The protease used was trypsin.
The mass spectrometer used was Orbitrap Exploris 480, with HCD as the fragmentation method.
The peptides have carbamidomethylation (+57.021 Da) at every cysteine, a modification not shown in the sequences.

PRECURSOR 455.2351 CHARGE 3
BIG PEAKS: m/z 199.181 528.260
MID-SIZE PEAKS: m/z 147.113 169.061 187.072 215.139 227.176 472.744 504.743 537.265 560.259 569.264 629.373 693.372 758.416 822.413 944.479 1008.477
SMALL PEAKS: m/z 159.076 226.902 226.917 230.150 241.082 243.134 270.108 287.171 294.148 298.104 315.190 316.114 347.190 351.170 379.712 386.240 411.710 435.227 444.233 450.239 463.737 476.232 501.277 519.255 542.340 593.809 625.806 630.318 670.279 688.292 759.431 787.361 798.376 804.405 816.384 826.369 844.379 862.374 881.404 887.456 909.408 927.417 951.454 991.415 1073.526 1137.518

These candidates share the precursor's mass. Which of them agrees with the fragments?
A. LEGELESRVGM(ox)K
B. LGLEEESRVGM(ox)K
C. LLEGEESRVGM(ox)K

The answer is C, LLEGEESRVGM(ox)K. Count the b and y ions that match: 10 for A, 11 for B and 16 for C.

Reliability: secure
Peak identities: {"147.11": "y1", "159.08": "internal EG-28", "169.06": "internal EG-18", "187.07": "internal EG", "199.18": "a2", "215.14": "internal LE-28", "227.18": "b2", "230.15": "y2-64", "243.13": "internal LE", "287.17": "y3-64", "294.15": "y2", "298.10": "internal EGE-18", "315.19": "y6-64^2+", "316.11": "internal EGE", "347.19": "y6^2+", "351.17": "y3", "379.71": "y7-64^2+", "386.24": "y4-64", "411.71": "y7^2+", "444.23": "y8-64^2+", "450.24": "y4", "472.74": "y9-64^2+", "476.23": "y8^2+", "504.74": "y9^2+", "537.27": "y10-64^2+", "542.34": "y5-64", "560.26": "y10-18^2+", "569.26": "y10^2+", "593.81": "y11-64^2+", "625.81": "y11^2+", "629.37": "y6-64", "693.37": "y6", "758.42": "y7-64", "804.41": "y7-18", "822.41": "y7", "887.46": "y8-64", "944.48": "y9-64", "951.45": "y8", "1008.48": "y9", "1073.53": "y10-64", "1137.52": "y10"}